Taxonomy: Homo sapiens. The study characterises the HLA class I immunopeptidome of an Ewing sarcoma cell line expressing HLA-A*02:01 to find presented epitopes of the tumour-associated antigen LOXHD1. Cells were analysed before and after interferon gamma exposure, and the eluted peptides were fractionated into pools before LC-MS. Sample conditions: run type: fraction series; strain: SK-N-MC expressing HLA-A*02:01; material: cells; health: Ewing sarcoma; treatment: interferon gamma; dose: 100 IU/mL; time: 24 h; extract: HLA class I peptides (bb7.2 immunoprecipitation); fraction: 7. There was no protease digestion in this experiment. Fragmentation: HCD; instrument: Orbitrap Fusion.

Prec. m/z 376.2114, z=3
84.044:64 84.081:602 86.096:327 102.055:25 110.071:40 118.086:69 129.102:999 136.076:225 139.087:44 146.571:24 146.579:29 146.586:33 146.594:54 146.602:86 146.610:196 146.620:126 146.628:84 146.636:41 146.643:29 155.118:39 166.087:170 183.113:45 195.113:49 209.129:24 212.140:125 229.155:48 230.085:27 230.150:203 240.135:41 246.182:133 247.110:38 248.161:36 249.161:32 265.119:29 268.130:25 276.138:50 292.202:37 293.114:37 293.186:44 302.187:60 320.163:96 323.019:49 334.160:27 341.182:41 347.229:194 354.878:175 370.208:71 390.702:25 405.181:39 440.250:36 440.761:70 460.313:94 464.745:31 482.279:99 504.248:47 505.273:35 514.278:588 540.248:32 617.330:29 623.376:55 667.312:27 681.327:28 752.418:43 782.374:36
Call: VM[Oxidation]KEYLTKV - 99%
Mods: oxidation on M2; Monoisotopic mass: 1125.6104 Da; Error: +1.8 ppm; Matched intensity: 50%; Protein: Clathrin heavy chain 1 (CLTC, Q00610); Organism: Homo sapiens; Observed mass: 1125.612 Da
Annotation: 84.044 = imm(E-H2O) | 84.081 = imm(K-NH3) | 86.096 = imm(L/I) | 102.055 = imm(E) | 118.086 = y1 | 136.076 = imm(Y) | 183.113 = b2-CH4SO | 229.155 = y2-NH3 | 246.182 = y2 | 247.110 = b2 | 334.160 = b5(2+) | 347.229 = y3 | 354.878 = prec-CH4SO(3+) | 370.208 = prec-H2O(3+) | 390.702 = b6(2+) | 405.181 = M[Oxidation]KE internal | 440.250 = b4-CH4SO | 440.761 = y7(2+) | 460.313 = y4 | 482.279 = y8-CH4SO(2+) | 504.248 = b4 | 505.273 = b8(2+) | 514.278 = y8(2+) | 623.376 = y5 | 667.312 = b5 | 752.418 = y6